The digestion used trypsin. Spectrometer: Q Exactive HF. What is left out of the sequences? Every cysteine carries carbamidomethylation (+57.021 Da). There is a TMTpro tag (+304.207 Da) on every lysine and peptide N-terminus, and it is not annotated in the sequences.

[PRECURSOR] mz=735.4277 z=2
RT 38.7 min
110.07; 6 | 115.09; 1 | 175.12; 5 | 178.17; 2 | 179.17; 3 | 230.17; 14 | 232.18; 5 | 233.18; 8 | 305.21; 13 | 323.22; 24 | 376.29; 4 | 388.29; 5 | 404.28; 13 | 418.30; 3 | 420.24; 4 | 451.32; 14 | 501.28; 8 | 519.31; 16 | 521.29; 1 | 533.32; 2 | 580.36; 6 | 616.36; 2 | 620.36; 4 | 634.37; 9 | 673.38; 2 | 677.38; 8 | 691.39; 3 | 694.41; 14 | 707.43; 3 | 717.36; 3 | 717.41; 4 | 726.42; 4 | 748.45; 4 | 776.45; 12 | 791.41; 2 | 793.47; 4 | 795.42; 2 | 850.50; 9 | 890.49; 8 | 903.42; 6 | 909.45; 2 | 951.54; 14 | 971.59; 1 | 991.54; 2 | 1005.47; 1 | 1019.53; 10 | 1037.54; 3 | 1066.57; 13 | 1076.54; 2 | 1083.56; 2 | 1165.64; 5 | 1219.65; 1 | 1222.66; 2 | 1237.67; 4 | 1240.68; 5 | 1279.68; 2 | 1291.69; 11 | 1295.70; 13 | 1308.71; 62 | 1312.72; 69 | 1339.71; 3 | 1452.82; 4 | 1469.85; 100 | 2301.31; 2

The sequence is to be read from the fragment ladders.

Precursor (2+) at m/z 735.4277: neutral mass 1468.841 Da.

Reading from the C-terminal end, the y series starts at water plus a proton (19.018):
y1 451.32: +432.30 = K(+304.21)
y2 580.36: +129.04 = E
y3 694.41: +114.05 = N
y4 793.47: +99.06 = V
y5 850.50: +57.03 = G
y6 951.54: +101.04 = T
y7 1066.57: +115.03 = D
From the last y ion to the intact peptide (MH+): 403.28 = V with the terminal +304.21

b ladder as read from the N-terminus, with a proton (1.007) as the base:
b1 404.28: +403.27 = V with the terminal +304.21
b2 519.31: +115.03 = D
b3 620.36: +101.05 = T
b4 677.38: +57.02 = G
b5 776.45: +99.07 = V
b6 890.49: +114.04 = N
b7 1019.53: +129.04 = E
Remainder from the last b ion to MH+ minus water: 432.31 = K(+304.21)

The sequence assigned to this spectrum is VDTGVNEK, and its computed mass is 1468.838 Da.

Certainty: confident, 99%
Explained peaks:
cleaved tag: 305.21
a1: 376.29
b1: 404.28
y1: 451.32
b2: 519.31
y2: 580.36
b3: 620.36
b4: 677.38
y3: 694.41
p-H2O^2+: 726.42
a5: 748.45
b5: 776.45
y4: 793.47
y5: 850.50
b6: 890.49
y6: 951.54
a7: 991.54
b7: 1019.53
y7: 1066.57
p: 1469.85